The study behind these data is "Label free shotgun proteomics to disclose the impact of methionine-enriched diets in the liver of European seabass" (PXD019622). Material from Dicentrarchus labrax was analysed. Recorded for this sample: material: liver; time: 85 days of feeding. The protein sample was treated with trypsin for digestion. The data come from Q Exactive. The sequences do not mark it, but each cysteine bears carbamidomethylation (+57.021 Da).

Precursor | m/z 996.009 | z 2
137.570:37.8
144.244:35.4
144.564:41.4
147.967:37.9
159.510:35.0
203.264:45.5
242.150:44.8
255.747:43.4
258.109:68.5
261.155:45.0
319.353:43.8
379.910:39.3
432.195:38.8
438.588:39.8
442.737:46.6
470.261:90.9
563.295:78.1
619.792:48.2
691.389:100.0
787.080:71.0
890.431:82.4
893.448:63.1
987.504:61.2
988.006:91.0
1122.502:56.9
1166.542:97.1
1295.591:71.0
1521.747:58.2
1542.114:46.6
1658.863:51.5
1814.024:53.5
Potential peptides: {"VLQEILETGDSDKPSGFR": "very likely"}
Modifications: none
Chemical formula: C86H139N23O31
Monoisotopic mass: 1990.0007 Da
Explained intensity: 40%
Bonds covered: 6 of 17
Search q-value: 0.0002
Species: Dicentrarchus labrax
Measured neutral mass: 1990.003 Da
Fragment assignments: 691.389 is y6 | 1166.542 is y11 | 988.006 is precursor-17^2+ 13C | 470.261 is b4 | 563.295 is y5 | 1295.591 is y12 | 893.448 is y8 | 987.504 is precursor-17^2+ | 1521.747 is y14